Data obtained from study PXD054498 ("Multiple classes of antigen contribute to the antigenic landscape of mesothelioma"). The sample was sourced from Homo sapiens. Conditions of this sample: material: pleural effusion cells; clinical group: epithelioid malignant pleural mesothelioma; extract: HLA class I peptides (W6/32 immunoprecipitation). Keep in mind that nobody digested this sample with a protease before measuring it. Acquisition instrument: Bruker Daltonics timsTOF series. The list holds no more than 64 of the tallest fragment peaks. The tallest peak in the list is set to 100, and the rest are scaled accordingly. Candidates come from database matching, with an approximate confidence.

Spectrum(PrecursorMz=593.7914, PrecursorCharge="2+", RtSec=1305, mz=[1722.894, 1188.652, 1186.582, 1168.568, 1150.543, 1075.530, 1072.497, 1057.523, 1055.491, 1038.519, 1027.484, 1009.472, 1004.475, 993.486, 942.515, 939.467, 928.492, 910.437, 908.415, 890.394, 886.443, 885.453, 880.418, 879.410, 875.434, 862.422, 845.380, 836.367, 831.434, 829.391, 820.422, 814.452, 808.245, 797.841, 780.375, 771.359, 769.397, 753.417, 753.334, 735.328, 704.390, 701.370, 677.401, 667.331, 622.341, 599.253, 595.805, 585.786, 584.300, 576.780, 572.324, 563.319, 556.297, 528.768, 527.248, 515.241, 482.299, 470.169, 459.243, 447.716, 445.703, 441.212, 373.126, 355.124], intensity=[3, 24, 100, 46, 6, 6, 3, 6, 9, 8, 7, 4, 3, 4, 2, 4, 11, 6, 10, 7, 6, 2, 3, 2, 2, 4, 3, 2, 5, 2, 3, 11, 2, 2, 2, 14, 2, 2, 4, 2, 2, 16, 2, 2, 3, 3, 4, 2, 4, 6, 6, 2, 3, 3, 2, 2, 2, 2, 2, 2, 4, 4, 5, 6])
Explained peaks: 355.124: b3-H2O, 373.126: b3, 445.703: b7-H2O^2+, 572.324: y4, 701.370: y5, 753.334: b6-H2O, 771.359: b6, 814.452: y6, 880.418: a7, 890.394: b7-H2O, 908.415: b7, 928.492: y7, 1027.484: a8, 1055.491: b8, 1057.523: y8, 1186.582: precursor
Call: EENLERHFL
Confidence: 0.99
Competing matches: n/a
PTMs: none; Explained intensity: 50%; Cleavages seen: 8 of 8; Measured neutral mass: 1185.568 Da; Residues whose order the peaks leave open: none